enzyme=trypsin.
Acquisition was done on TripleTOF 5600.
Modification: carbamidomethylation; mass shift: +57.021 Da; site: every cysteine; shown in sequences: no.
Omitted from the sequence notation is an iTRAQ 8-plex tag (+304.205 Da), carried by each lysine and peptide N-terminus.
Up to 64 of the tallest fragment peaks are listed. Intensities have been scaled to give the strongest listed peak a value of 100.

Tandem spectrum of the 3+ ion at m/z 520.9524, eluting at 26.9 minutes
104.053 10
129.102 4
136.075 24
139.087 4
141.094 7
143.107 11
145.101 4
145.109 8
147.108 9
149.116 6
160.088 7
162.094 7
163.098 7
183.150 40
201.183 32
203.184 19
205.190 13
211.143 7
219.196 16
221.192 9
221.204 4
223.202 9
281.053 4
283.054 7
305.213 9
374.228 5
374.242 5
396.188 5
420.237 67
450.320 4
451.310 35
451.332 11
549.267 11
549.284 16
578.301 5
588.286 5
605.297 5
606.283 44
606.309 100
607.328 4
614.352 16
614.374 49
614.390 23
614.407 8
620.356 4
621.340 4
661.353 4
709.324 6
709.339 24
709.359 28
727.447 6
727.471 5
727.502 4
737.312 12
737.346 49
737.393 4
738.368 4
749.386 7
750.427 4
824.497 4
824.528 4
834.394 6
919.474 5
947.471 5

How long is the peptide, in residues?
The peptide has 8 residues.

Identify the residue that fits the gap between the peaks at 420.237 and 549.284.
The difference is 129.047, which corresponds to glutamate (E), residue mass 129.043.

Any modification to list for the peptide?
No.

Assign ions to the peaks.
451.310: y1 +K, 614.374: y2 +Y, 727.471: y3 +I, 824.528: y4 +P, 420.237: b1 +D, 549.284: b2 +E, 606.309: b3 +G, 737.346: b4 +M, 834.394: b5 +P, 947.471: b6 +I, 588.286: b3-H2O, 578.301: a3, 183.150: int. PI-CO, 211.143: int. PI, 104.053: imm(M), 136.075: imm(Y), 305.213: tag ion

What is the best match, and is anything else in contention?
#1 DEGMPIYK: 99%